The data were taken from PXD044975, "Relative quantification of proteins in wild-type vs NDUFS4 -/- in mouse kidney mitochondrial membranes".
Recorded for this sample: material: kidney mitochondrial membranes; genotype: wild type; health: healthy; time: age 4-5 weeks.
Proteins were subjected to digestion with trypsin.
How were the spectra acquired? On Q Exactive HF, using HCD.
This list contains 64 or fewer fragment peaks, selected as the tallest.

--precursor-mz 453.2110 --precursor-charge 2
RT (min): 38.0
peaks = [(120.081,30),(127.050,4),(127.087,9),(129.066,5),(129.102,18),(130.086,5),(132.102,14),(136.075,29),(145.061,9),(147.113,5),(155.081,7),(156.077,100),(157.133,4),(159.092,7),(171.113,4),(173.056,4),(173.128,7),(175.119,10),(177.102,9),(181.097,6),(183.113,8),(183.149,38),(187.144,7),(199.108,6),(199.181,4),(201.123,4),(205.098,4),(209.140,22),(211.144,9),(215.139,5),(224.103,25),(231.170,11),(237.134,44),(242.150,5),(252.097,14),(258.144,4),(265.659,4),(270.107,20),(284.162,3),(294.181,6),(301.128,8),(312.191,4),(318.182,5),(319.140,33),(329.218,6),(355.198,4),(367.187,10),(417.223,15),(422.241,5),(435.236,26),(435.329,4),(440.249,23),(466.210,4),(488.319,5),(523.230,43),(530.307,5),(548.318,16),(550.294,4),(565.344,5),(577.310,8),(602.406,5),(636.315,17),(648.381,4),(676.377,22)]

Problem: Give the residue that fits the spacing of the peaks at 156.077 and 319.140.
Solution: The gap is 163.063, which matches tyrosine (Y), residue mass 163.063.

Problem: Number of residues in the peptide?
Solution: Residues: 8.

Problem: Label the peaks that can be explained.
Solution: {"156.077": "y1", "319.140": "y2", "466.210": "y3", "523.230": "y4", "636.315": "y5", "367.187": "y6^2+", "173.056": "b2", "270.107": "b3", "301.128": "y2-18", "252.097": "b3-18", "145.061": "a2", "318.182": "internal-LGF", "120.081": "F immonium", "136.075": "Y immonium"}

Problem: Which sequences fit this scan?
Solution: DGPLGFYH
Confidence in the match: 99%

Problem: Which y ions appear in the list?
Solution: y1, y2, y3, y4, y5 and y6.

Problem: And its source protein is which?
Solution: Mitochondrial ornithine transporter 1 (Slc25a15, Q9WVD5), residues 164 to 171.